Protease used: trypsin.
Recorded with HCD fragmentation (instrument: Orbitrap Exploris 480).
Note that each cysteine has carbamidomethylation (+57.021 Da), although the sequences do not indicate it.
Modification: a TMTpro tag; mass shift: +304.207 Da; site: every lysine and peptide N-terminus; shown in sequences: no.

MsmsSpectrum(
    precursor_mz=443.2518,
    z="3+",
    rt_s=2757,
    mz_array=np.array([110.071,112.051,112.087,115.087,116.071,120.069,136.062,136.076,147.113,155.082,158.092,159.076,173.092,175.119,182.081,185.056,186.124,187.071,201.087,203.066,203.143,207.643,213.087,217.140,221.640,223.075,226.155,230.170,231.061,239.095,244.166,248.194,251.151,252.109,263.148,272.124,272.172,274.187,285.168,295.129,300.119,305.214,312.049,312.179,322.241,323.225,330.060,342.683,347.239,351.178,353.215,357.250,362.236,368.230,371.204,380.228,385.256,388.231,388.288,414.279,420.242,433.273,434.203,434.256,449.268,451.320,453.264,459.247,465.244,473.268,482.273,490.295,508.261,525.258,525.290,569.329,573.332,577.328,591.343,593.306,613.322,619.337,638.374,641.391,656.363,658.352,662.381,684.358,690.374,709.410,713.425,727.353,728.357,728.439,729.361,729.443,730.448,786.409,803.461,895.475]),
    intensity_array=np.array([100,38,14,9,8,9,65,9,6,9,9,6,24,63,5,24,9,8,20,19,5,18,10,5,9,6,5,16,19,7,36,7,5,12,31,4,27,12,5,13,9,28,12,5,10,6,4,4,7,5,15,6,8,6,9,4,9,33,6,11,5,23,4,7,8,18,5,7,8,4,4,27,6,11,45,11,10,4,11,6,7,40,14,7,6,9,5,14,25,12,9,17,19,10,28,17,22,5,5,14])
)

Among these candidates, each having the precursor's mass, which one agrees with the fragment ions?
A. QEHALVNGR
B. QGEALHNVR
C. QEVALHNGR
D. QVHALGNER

Option: B; peptide: QGEALHNVR. Tally of matched b and y ions: 4 for A, 13 for B, 4 for C and 4 for D.

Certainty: 0.99
Ions assigned:
| m/z | ion |
|---|---|
| 110.071 | H immonium |
| 112.087 | R-NH3 immonium |
| 158.092 | y1-NH3 |
| 175.119 | y1 |
| 263.148 | y4^2+ |
| 274.187 | y2 |
| 305.214 | cleaved tag |
| 351.178 | int HNV |
| 371.204 | y3-NH3 |
| 388.231 | y3 |
| 433.273 | b1 |
| 473.268 | b2-NH3 |
| 490.295 | b2 |
| 508.261 | y4-NH3 |
| 525.290 | y4 |
| 591.343 | a3 |
| 619.337 | b3 |
| 638.374 | y5 |
| 662.381 | a4 |
| 690.374 | b4 |
| 709.410 | y6 |
| 803.461 | b5 |
| 895.475 | y8 |